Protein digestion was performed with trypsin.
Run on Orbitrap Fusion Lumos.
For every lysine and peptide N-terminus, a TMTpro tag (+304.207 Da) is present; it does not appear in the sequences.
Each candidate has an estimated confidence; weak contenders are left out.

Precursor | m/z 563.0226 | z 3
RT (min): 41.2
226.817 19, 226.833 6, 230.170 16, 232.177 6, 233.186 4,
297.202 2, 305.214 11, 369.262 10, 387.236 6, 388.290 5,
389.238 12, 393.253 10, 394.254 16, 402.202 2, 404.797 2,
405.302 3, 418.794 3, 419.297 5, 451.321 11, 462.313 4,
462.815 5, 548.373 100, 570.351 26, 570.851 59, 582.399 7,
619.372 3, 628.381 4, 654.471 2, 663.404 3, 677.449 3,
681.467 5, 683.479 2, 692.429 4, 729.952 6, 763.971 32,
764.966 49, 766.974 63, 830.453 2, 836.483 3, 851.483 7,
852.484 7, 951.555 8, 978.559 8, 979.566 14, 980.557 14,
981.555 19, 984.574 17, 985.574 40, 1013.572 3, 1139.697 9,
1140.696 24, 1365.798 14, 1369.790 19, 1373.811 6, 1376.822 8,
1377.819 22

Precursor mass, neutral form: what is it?
1686.046 Da = 3 × (m/z − 1.00728).

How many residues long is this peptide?
Its length is 7 residues.

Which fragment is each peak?
451.321 is y1 +K | 548.373 is y2 +P | 663.404 is y3 +D | 851.483 is y5 +ST | 369.262 is b1++ +K | 418.794 is b2++ +V | 462.313 is b3++ +S | 1139.697 is b5 +TD | 570.351 is b5++ | 305.214 is tag ion

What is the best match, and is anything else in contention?
1) KVSTDPK, probability 0.99

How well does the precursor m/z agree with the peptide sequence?
Against the calculated m/z of 563.0239, the error is -2.2 ppm.

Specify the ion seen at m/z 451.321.
m/z 451.321 is y1: the last residue (K), charge 1+.

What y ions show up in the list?
y1, y2, y3 and y5.